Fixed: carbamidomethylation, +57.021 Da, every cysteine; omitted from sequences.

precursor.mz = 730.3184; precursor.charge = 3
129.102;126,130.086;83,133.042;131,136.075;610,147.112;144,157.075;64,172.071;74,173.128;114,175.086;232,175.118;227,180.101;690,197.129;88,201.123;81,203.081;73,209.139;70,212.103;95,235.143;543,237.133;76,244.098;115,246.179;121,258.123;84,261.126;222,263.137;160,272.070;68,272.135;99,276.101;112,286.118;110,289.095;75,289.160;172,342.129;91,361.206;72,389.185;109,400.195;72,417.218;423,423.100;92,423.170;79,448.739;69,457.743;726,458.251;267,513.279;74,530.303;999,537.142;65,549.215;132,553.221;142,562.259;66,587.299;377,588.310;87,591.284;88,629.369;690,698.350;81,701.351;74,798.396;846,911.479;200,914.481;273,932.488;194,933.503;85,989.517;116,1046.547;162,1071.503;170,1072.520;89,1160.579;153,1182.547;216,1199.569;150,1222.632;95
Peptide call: VYCDM[Oxidation]NTENGGW[Oxidation]TVIQNR (more likely than not)
Fragment matches: 530.303 (y4) | 457.743 (y7-H2O^2) | 629.369 (y5) | 136.075 (Y immonium) | 235.143 (a2) | 417.218 (y3) | 914.481 (y7-H2O) | 175.118 (y1) | 932.488 (y7) | 289.160 (y2) | 1046.547 (y9) | 263.137 (b2) | 1160.579 (y10) | 133.042 (C(cam) immonium) | 989.517 (y8) | 173.128 (int TV-CO) | 272.135 (y2-NH3) | 423.100 (int CDM[Oxidation]) | 201.123 (int TV) | 423.170 (b3) | 172.071 (int NG) | 513.279 (y4-NH3) | 400.195 (y3-NH3) | 537.142 (int CDM[Oxidation]N)

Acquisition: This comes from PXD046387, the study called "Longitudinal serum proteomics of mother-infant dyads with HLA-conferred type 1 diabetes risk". This sample is of Homo sapiens origin. Experimental condition: material: cord blood serum; clinical group: HLA-conferred type 1 diabetes risk; time: birth. Cleaved with trypsin. Mass spectrometer Q Exactive HF, fragmentation HCD.